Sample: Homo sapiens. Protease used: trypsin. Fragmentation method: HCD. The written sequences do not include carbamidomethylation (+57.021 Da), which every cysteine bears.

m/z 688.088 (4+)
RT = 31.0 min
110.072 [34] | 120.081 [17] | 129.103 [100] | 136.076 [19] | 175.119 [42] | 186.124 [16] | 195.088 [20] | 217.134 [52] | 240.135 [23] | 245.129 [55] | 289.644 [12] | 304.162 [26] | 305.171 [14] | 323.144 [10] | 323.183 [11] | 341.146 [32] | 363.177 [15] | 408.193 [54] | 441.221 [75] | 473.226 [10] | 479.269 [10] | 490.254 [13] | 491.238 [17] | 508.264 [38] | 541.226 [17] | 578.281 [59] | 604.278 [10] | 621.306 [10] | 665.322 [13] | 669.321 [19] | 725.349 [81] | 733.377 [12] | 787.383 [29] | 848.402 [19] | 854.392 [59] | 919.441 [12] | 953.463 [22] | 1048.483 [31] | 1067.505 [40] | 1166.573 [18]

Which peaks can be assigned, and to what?
imm. H (110.072), imm. F (120.081), imm. Y (136.076), y_1+ (175.119), b_2+ (186.124), int(GH) (195.088), b_8+++ (245.129), y_4++ (289.644), y_2+ (304.162), b_3-H2O+ (305.171), int(HGQ) (323.144), b_3+ (323.183), int(PGAD) (341.146), y_5++ (363.177), int(PFY) (408.193), y_3+ (441.221), b_5-H2O+ (490.254), b_5-NH3+ (491.238), b_5+ (508.264), int(PGADAE) (541.226), y_4+ (578.281), int(PFYVN) (621.306), y_10++ (665.322), y_5+ (725.349), b_8+ (733.377), y_12++ (787.383), b_9+ (848.402), y_6+ (854.392), b_10+ (919.441), y_7+ (953.463), b_11+ (1048.483), y_8+ (1067.505), y_9+ (1166.573)

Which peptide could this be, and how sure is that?
KGHGQPGADAEKPFYVNVEFHHER 99%